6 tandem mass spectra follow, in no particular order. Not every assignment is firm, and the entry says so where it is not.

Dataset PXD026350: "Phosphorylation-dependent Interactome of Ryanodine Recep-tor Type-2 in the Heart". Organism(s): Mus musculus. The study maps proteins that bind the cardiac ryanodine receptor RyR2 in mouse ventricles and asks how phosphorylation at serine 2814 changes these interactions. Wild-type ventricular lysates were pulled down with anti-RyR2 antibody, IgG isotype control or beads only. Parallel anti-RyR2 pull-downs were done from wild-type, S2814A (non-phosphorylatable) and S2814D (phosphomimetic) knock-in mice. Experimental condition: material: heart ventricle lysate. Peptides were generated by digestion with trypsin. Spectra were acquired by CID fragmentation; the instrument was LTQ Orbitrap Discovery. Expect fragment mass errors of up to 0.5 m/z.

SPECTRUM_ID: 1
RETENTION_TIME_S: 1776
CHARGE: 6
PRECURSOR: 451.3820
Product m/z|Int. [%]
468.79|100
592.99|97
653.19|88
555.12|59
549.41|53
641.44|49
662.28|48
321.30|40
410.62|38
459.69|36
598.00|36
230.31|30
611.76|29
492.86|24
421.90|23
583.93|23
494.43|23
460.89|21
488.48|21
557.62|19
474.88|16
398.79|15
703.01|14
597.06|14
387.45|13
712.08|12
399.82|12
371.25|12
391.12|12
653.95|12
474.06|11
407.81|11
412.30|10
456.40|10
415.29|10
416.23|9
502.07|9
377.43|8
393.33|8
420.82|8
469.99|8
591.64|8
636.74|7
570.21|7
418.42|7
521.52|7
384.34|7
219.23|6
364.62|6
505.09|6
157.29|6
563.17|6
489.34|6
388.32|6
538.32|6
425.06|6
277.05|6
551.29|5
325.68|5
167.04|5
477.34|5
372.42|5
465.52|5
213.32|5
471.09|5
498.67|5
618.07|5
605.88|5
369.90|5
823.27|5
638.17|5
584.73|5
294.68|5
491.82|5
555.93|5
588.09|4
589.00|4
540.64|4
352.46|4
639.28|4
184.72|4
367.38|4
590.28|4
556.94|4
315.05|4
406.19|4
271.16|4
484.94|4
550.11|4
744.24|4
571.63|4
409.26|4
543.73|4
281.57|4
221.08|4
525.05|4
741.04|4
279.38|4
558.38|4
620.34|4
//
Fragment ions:
  230.31 y(3)++
  410.62 b(7)++
  456.40 y(7)++
  549.41 y(9)++
  592.99 y(10)++
  611.76 b(10)++
  641.44 y(11)++
  662.28 b(11)++
  703.01 b(12)-H2O++
  712.08 b(12)++
Rank 1: LLHGHM[Oxidation]DEC[Carbamidomethyl]LTVPSGEHGEEQRR (0.99)

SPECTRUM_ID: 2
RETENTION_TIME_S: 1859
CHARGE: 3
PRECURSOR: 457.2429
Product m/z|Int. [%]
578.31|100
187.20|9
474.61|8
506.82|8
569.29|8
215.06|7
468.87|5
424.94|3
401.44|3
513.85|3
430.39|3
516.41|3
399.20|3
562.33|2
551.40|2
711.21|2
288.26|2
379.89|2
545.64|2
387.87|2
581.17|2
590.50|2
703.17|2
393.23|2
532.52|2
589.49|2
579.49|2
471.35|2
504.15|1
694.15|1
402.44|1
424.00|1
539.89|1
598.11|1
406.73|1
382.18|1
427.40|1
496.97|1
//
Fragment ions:
  401.44 b(8)++
  516.41 b(5)
  551.40 y(5)-H2O
  569.29 y(5)
Rank 1: WAGSNMPGLPLAR (0.55); YGVSGSDQTLTIK via the M+1 peak (0.20)
Different peptides fit this precursor.

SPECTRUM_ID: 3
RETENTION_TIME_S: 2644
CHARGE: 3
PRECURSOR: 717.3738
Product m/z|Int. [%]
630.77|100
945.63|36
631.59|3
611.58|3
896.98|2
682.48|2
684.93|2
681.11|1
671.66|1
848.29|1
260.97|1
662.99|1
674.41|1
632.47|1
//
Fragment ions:
  630.77 b(11)++
  896.98 y(15)++
  945.63 b(16)++
Rank 1: DLETQRNNFAAEMEKLIK (0.60)

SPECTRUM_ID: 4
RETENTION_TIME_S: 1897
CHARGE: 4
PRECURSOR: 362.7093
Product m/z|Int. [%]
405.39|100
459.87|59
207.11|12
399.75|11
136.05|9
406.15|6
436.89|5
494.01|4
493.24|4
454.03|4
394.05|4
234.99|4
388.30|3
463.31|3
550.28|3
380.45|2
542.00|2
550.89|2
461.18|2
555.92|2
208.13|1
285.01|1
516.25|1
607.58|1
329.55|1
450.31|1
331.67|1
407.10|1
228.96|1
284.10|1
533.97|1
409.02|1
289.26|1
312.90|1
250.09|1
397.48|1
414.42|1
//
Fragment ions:
  136.05 imm. Y
  207.11 a(2)
  234.99 b(2)
  388.30 y(3)
  405.39 y(10)+++
  436.89 y(7)++
  459.87 y(11)+++
  463.31 b(4)
  493.24 y(8)++
  550.28 y(9)++
Rank 1: AYNNLIKDKVNR (0.99)

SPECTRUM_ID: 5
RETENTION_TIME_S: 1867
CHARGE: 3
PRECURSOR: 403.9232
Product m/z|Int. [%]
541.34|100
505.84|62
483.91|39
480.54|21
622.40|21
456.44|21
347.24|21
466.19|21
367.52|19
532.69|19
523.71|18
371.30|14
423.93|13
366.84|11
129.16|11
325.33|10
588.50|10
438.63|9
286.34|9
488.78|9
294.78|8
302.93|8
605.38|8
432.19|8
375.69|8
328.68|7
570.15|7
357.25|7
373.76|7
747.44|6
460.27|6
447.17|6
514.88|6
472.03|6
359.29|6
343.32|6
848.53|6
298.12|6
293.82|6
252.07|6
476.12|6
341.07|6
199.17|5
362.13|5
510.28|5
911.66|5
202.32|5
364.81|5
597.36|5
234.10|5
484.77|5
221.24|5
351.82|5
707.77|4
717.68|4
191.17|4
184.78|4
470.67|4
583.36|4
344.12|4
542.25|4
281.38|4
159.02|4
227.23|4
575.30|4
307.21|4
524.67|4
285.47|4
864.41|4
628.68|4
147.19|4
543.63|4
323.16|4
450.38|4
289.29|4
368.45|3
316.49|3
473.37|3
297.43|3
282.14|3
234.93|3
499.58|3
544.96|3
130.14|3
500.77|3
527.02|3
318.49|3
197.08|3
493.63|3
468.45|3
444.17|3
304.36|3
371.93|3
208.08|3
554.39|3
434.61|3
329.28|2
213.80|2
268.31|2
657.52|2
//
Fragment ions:
  129.16 y(1)-H2O
  147.19 y(1)
  234.10 y(2)
  294.78 y(5)++
  302.93 b(5)-H2O++
  347.24 y(3)
  366.84 b(6)-H2O++
  456.44 y(7)++
  460.27 y(4)
  488.78 b(8)++
  505.84 y(8)++
  532.69 b(9)++ or y(9)-H2O++
  541.34 y(9)++
  588.50 y(5)
  605.38 b(5)-NH3
  622.40 b(5)
  911.66 y(7)
Rank 1: KAVWHKLLSK (0.99)

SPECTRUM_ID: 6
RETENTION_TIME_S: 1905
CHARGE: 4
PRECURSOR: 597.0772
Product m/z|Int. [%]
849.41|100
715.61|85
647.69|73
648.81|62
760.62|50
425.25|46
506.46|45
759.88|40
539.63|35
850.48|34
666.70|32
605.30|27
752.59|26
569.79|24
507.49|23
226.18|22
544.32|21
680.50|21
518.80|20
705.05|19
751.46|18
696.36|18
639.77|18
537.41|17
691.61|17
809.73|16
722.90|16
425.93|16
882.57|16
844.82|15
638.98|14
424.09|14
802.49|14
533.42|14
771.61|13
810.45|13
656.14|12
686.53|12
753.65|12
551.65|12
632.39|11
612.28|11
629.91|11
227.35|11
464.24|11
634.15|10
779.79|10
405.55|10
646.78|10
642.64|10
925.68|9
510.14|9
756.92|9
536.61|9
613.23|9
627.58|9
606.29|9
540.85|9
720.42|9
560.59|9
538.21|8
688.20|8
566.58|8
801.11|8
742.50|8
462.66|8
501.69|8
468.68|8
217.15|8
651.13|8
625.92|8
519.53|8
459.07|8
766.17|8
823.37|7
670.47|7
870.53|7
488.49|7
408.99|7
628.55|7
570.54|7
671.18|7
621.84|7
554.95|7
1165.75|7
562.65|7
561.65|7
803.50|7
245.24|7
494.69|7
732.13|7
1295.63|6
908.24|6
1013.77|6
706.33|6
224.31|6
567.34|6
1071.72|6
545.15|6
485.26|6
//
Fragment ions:
  224.31 b(2)-H2O
  425.25 y(7)++ or b(4)-NH3
  506.46 y(4)
  570.54 b(5)
  605.30 y(5)
  606.29 y(5) M+1
  627.58 b(16)+++
  647.69 b(11)-H2O++
  666.70 y(11)++
  670.47 a(6)
  680.50 b(6)-H2O
  705.05 b(12)++
  715.61 y(18)+++
  722.90 y(12)++
  752.59 y(6)
  753.65 y(6) M+1
  810.45 b(7)-NH3
  844.82 y(14)++
  849.41 y(7)
  850.48 y(7) M+1
  1165.75 b(10)-H2O
Rank 1: QLAEKKENLEQPKPFVTTER (0.99)